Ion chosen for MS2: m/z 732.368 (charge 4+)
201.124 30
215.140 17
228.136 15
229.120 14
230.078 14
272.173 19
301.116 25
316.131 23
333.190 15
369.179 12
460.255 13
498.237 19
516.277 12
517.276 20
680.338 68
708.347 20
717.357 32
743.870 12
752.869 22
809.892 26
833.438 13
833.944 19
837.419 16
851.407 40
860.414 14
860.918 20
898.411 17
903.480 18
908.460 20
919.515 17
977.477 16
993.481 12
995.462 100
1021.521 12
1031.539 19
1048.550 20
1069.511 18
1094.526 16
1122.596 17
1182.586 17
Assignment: EVGRPNHLQSWEANTIVPW(diox)YAEAAR
Probability: 65%
Alternatives: EVGRPNHIQSWEANTIVPW(diox)YAEAAR (confidence 25%)
The sequence fits with Ile and with Leu.
Observed mass: 2925.443 Da
Annotation (top candidate):
201.124,a2
215.140,TI internal
229.120,b2
316.131,WE internal
498.237,y8^2
516.277,b9^2
517.276,y5
680.338,y6
708.347,b12-H2O^2
717.357,b12^2
743.870,b13-H2O^2
752.869,b13^2
809.892,b14^2
851.407,b15-H2O^2
860.414,b15^2
860.918,b15^2 13C
898.411,y7
903.480,b8
908.460,b16-NH3^2
995.462,y8
1031.539,b9
1094.526,y9

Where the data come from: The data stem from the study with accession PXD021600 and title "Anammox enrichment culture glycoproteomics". Organisms in this study: Candidatus Kuenenia stuttgartensis and Candidatus Brocadia sapporoensis. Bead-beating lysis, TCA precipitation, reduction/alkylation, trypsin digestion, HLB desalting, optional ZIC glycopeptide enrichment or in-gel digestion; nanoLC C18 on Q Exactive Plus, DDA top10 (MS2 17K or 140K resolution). The digest was prepared with trypsin. Fragmentation used: HCD.